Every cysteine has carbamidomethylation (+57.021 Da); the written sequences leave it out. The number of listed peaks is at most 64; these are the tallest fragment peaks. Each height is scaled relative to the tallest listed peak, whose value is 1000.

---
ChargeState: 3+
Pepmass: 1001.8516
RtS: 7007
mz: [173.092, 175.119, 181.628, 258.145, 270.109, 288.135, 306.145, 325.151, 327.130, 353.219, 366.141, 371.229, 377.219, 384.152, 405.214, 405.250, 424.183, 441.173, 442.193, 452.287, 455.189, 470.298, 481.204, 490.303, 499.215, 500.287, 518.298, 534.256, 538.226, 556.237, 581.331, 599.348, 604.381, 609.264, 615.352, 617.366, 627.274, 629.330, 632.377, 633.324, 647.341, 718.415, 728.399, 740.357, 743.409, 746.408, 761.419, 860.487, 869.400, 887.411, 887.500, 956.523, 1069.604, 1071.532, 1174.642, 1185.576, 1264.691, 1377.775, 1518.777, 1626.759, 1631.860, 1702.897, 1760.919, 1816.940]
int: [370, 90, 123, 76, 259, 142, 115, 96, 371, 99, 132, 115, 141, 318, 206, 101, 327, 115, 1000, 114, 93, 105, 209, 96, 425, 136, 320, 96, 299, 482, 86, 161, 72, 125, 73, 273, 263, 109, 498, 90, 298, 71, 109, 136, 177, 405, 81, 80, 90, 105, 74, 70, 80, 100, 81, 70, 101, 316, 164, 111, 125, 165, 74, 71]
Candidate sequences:
* FSAVLVEPPPLNLPSASLSSQELAGGPGDGP [strong]
Modified residues: none
Formula: C134H211N33O45
Calculated monoisotopic mass: 3002.5237 Da
Precursor error: +3.1 ppm
Explained intensity: 68%
Cleavages seen: 14 of 30
Explained peaks:
  173.092 y2
  442.193 y5
  499.215 y6
  556.237 y7
  627.274 y8
  740.357 y9
  869.400 y10
  1626.759 y18
  306.145 b3
  405.214 b4
  518.298 b5
  617.366 b6
  746.408 b7
  1264.691 b12
  1377.775 b13
  270.109 y3-H2O
  327.130 y4-H2O
  424.183 y5-H2O
  481.204 y6-H2O
  538.226 y7-H2O
  609.264 y8-H2O
  288.135 b3-H2O
  500.287 b5-H2O
  728.399 b7-H2O
  1702.897 b17-NH3
  377.219 a4
  490.303 a5
  718.415 a7
  258.145 int. SAV
  371.229 int. SAVL
  405.250 int. PPPL
  632.377 int. PPPLNL

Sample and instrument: The sample originates from Cricetulus griseus. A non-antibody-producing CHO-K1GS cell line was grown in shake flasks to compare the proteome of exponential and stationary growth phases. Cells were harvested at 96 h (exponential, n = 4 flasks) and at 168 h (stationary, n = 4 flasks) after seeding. Cells treated briefly with cycloheximide, pelleted, RIPA lysis with sonication, semi-automated SP3 tryptic digestion; nano-LC C18 (50 cm PepMap) 140 min gradient, Orbitrap Eclipse positive-mode DDA with HCD, Orbitrap MS2. Digestion protease: trypsin. Acquisition: HCD on Orbitrap Eclipse.